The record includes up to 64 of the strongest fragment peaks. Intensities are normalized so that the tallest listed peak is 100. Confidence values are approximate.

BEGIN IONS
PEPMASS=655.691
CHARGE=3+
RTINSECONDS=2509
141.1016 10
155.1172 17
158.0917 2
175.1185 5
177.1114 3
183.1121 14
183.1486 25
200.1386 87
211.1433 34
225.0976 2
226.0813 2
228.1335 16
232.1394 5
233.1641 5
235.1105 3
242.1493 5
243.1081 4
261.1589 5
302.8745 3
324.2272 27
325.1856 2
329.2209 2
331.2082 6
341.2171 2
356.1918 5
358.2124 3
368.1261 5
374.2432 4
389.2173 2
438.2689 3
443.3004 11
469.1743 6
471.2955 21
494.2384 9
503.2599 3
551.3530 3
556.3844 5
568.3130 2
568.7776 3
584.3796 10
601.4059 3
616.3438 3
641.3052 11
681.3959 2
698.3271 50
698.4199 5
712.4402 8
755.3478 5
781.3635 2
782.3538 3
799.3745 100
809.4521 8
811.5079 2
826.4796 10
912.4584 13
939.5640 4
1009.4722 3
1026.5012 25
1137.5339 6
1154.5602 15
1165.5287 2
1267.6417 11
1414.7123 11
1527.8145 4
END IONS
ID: NIPLLFLQNITGFM[Dioxidation]VGR
Confidence in the match: good, 90%
Runners-up: none found
Chemical formula: C90H145N23O24S
Matched intensity: 83%
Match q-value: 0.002
Source protein: Methylcrotonoyl-CoA carboxylase beta chain, mitochondrial (Mccc2, Q3ULD5)
Position in protein: 395-411
Organism: Mus musculus
Stretches of unproven order: N1-I2
Interpreted peaks: 175.1185: y1, 232.1394: y2, 331.2082: y3, 494.2384: y4, 641.3052: y5, 698.3271: y6, 799.3745: y7, 912.4584: y8, 1026.5012: y9, 1154.5602: y10, 1267.6417: y11, 1414.7123: y12, 228.1335: b2, 325.1856: b3, 438.2689: b4, 551.3530: b5, 698.4199: b6, 811.5079: b7, 939.5640: b8, 158.0917: y1-17, 781.3635: y7-18, 782.3538: y7-17, 1009.4722: y9-17, 1137.5339: y10-17, 568.7776: y10-18(2+), 681.3959: b6-17, 200.1386: a2, 183.1486: int. IP-28, 211.1433: int. IP, 233.1641: int. LF-28, 242.1493: int. LQ, 243.1081: int. QN, 261.1589: int. LF, 324.2272: int. IPL, 356.1918: int. LQN, 368.1261: int. GFM[Dioxidation], 374.2432: int. LLF, 389.2173: int. FLQ, 469.1743: int. TGFM[Dioxidation], 471.2955: int. PLLF, 503.2599: int. FLQN, 584.3796: int. PLLFL, 712.4402: int. PLLFLQ

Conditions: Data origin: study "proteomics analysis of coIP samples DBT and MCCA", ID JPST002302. The sample material stems from Mus musculus. The digesting enzyme was trypsin. MS2 spectra: HCD, acquired on Q Exactive.